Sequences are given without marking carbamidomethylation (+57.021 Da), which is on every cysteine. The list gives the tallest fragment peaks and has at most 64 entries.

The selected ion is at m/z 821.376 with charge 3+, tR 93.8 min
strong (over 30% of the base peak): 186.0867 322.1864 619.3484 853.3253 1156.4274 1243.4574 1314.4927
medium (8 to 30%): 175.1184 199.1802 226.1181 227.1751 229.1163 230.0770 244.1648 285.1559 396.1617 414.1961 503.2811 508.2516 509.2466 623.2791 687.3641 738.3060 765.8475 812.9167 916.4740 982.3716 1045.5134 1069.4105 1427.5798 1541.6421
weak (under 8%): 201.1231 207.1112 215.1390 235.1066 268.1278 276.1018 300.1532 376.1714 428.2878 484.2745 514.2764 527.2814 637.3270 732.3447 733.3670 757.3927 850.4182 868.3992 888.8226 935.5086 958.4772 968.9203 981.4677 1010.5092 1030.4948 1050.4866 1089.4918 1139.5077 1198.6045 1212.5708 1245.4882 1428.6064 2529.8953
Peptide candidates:
#1 NAVELISGHNLASSSEDDDADFR | 99%
Chemical formula: C101H156N30O42
Explained intensity: 61%
Backbone bonds with an ion: 17 of 22
Precursor neutral mass: 2461.106 Da
Explained peaks: 175.1184 -> y1 | 186.0867 -> b2 | 199.1802 -> int LI-CO | 201.1231 -> int IS | 227.1751 -> int LI | 229.1163 -> int VE | 268.1278 -> b3-NH3 | 285.1559 -> b3 | 300.1532 -> int AVE | 322.1864 -> y2 | 396.1617 -> int SGHN | 414.1961 -> b4 | 508.2516 -> y4 | 527.2814 -> b5 | 623.2791 -> y5 | 738.3060 -> y6 | 853.3253 -> y7 | 968.9203 -> b19-H2O^2 | 982.3716 -> y8 | 1069.4105 -> y9 | 1089.4918 -> y20^2 | 1156.4274 -> y10 | 1243.4574 -> y11 | 1314.4927 -> y12 | 1427.5798 -> y13 | 1541.6421 -> y14

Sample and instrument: The sample originates from Mytilus edulis. The sample: material: digestive gland mitochondria; extract: phosphoprotein enrichment; treatment: hypoxia-reoxygenation (10 min anoxia, 15 min reoxygenation). The sample was digested using trypsin. Acquired on Q Exactive.